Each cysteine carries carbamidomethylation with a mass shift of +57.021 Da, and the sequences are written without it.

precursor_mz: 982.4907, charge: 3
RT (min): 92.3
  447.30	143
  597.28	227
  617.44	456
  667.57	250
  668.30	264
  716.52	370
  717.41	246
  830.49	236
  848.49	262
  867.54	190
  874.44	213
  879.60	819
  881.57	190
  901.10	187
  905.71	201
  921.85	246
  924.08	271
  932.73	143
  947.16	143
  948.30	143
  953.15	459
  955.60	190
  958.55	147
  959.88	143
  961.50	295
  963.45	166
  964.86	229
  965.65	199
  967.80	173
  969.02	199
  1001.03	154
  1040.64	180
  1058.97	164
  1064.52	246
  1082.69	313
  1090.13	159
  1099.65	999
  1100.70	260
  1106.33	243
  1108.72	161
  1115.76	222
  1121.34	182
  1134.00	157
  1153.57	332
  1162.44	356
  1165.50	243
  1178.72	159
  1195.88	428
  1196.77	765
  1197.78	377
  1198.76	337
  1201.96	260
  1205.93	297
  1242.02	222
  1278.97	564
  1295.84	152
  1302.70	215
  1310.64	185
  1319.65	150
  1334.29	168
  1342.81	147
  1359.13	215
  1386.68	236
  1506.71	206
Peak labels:
617.44	y5
716.52	y6 +V
879.60	y7 +Y
1099.65	y9 +GY
1198.76	y10 +V
932.73	y16(2+)
1040.64	y18(2+) +DT
1090.13	y19(2+) +V
1134.00	y20(2+) +S
1162.44	y21(2+) +G
1205.93	y22(2+) +S
1082.69	b11
1506.71	b15
874.44	b17(2+) +QL
1115.76	b21(2+)
1165.50	b22(2+) +V
1278.97	b24(2+) +NI
1342.81	b25(2+) +Q
1196.77	y22-18(2+)
447.30	b4-18
848.49	b9-18
963.45	b10-18
1064.52	b11-18
1100.70	y9 isotope
Proposed sequence: DYSVASGSVDTPVLDQLVGYYVNIQSR
Assignment confidence: firm, 99%
Formula: C130H201N33O45; Calculated mass: 2944.4454 Da; Precursor error: +1.6 ppm; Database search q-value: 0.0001; Protein's organism: Trypanosoma brucei

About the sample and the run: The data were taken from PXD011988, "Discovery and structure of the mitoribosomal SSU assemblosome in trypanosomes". The sample was obtained from Trypanosoma brucei brucei TREU927. Recorded for this sample: strain: TREU927; material: affinity-purified mitoribosomal small subunit assembly intermediate. Protease for the digest: trypsin. The spectra were recorded on LTQ Orbitrap Elite. Low-resolution MS/MS; allow 0.5 m/z on fragment masses.